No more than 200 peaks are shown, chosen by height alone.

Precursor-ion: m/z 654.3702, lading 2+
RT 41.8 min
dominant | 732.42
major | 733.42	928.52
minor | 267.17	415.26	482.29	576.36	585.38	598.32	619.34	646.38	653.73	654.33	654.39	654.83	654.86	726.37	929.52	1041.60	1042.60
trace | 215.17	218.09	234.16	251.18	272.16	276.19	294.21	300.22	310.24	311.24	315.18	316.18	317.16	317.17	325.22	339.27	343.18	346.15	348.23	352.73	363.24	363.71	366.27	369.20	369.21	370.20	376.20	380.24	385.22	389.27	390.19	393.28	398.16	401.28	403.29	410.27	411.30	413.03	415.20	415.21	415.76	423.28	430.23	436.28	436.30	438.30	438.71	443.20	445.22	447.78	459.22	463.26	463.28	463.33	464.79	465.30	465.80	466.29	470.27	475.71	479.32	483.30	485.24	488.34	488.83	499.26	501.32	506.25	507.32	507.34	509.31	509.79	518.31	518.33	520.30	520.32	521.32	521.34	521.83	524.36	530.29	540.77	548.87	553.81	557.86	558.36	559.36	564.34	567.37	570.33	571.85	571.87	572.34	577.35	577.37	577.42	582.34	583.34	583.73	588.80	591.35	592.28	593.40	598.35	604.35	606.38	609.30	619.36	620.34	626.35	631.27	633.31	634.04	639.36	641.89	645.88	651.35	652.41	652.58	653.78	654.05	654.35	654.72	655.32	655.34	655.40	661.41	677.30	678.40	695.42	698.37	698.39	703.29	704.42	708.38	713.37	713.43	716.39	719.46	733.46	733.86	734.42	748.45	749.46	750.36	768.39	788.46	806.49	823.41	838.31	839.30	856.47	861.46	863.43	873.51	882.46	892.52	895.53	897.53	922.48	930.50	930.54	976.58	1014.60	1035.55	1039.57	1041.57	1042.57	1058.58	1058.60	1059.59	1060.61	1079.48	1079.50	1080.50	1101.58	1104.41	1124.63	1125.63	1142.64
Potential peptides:
* IHPDGVIPVLTF (prob. 0.99)
Elemental formula: C63H98N14O16; Precursor error: -2.0 ppm; Explained intensity: 40%; Bonds covered: 10 of 11; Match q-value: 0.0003; Observed mass: 1306.726 Da
Fragment annotation: b_7 = 732.42, b_9 = 928.52, b_7 isotope = 733.42, b_9 isotope = 929.52, b_8 2+ = 415.26, b_6 = 619.34, b_10 = 1041.60, y_5 = 576.36, y_11 2+ = 598.32, y_2 = 267.17, b_6 2+ = 310.24, b_11 2+ = 571.85, b_9 2+ = 464.79, b_2 = 251.18, y_3 = 380.24, y_4 = 479.32, y_5-H2O = 558.36, b_4 = 463.28, b_11 = 1142.64, b_5 = 520.30, b_4-H2O = 445.22, y_10-H2O = 1039.57, b_10 isotope = 1042.57, y_5 isotope = 577.35, b_11-H2O = 1124.63

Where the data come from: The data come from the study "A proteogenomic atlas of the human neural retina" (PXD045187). The analysed material came from Homo sapiens. Sample details: material: neural retina; clinical group: healthy (no visual impairment). Enzyme: chymotrypsin. Acquisition was done on timsTOF Pro 2. Low-resolution MS/MS; allow 0.5 m/z on fragment masses.